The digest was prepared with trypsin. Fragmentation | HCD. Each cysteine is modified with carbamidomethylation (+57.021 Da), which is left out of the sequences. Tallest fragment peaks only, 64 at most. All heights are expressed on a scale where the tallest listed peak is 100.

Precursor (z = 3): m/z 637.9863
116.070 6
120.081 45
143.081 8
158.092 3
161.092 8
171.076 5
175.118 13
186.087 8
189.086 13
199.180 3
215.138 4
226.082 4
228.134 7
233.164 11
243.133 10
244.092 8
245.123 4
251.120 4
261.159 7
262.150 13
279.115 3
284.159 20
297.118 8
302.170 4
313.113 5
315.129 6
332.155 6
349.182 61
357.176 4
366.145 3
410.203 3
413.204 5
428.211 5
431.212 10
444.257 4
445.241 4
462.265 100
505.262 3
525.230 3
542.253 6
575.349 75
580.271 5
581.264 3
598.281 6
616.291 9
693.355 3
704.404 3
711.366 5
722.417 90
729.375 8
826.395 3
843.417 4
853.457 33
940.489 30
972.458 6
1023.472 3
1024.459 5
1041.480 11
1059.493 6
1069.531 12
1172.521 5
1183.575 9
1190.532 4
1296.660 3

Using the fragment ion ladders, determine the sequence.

Charge 3+ and m/z 637.9863 put the neutral mass of the precursor at 1910.937 Da.

Reading from the C-terminal end, the y series starts at water plus a proton (19.018):
y1 175.118: +156.100 = R
y2 262.150: +87.032 = S
y3 349.182: +87.032 = S
y4 462.265: +113.083 = L/I
y5 575.349: +113.084 = L/I
y6 722.417: +147.068 = F
y7 853.457: +131.040 = M
y8 940.489: +87.032 = S
y9 1069.531: +129.042 = E
y10 1183.575: +114.044 = N
y11 1296.660: +113.085 = L/I
Subtract the last y ion from the whole peptide (MH+): 615.28 = an open gap

b ions, from the N-terminus, starting at a proton (1.007):
b2 189.086: +188.079 = a gap that may be G + M, or S + T (this step gives no order)
b3 302.170: +113.084 = L/I
b4 431.212: +129.042 = E
b6 616.291: +185.079 = a gap that may be A + N, or G + Q (this step gives no order)
b7 729.375: +113.084 = L/I
b8 843.417: +114.042 = N
b9 972.458: +129.041 = E
b10 1059.493: +87.035 = S
b11 1190.532: +131.039 = M

The steps fix {188.079}LE{185.079}LNESMFLLSSR, where a mass stands for residues that they leave open. I and L are not distinguished.

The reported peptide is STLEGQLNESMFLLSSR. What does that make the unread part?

188.079 = ST (calculated 188.080)
185.079 = GQ (calculated 185.080)
Its calculated mass is 1910.941 Da, and the precursor gives 1910.937.

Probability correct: 0.99
Identified fragments: 462.265 = y4; 722.417 = y6; 575.349 = y5; 349.182 = y3; 120.081 = immonium F; 853.457 = y7; 940.489 = y8; 284.159 = b3-18; 189.086 = b2; 262.150 = y2; 175.118 = y1; 1069.531 = y9; 1041.480 = b10-18; 233.164 = int(FL-28); 431.212 = b4; 243.133 = int(LE); 616.291 = b6; 1183.575 = y10; 186.087 = int(GQ); 244.092 = int(NE); 161.092 = a2; 297.118 = int(EGQ-18); 729.375 = b7; 228.134 = int(LN); 261.159 = int(FL); 1059.493 = b10; 598.281 = b6-18; 972.458 = b9; 315.129 = int(EGQ); 332.155 = y3-17; 413.204 = b4-18; 171.076 = b2-18; 428.211 = int(LEGQ); 1172.521 = b11-18; 711.366 = b7-18; 302.170 = b3; 444.257 = y4-18; 226.082 = int(NE-18); 1190.532 = b11; 251.120 = int(MF-28); 215.138 = int(TL); 843.417 = b8; 357.176 = int(LNE); 245.123 = y2-17; 445.241 = y4-17; 704.404 = y6-18; 158.092 = y1-17; 279.115 = int(MF); 1296.660 = y11; 826.395 = b8-17; 366.145 = int(SMF)